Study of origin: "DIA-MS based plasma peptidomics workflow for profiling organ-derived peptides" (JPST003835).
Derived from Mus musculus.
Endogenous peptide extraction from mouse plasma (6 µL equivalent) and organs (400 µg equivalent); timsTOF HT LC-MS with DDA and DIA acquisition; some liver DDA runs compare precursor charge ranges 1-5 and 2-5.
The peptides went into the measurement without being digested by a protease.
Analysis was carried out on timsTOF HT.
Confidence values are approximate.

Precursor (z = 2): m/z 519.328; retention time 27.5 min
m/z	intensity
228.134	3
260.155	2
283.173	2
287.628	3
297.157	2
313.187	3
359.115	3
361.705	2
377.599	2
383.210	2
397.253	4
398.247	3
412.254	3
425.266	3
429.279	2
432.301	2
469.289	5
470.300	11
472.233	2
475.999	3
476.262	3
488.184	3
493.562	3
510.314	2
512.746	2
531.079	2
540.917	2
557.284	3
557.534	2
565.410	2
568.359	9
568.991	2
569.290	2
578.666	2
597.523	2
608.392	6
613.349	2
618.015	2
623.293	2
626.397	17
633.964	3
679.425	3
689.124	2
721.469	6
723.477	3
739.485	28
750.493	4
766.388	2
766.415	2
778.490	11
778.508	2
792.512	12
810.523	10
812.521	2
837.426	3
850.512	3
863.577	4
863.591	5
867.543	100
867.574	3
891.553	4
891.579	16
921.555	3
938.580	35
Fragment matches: {"470.300": "y4", "626.397": "y5", "739.485": "y6", "810.523": "y7", "867.543": "y8", "938.580": "y9", "228.134": "b3", "412.254": "b5", "568.359": "b6", "778.490": "b8", "891.579": "b9", "397.253": "y7-NH3^2", "850.512": "y8-NH3", "921.555": "y9-NH3", "510.314": "prec-H2O^2", "313.187": "int AGAL"}
Call: VAGALRPLLQ
Match confidence: very high, 99%
PTMs: none
Formula: C47H84N14O12
Intensity explained: 65%
Bonds covered: 8 of 9
Protein: Cytochrome b-c1 complex subunit Rieske, mitochondrial (Uqcrfs1, Q9CR68)
Location: 22-31
Neutral mass: 1036.641 Da
Order not fixed by the main ion series: P7-L8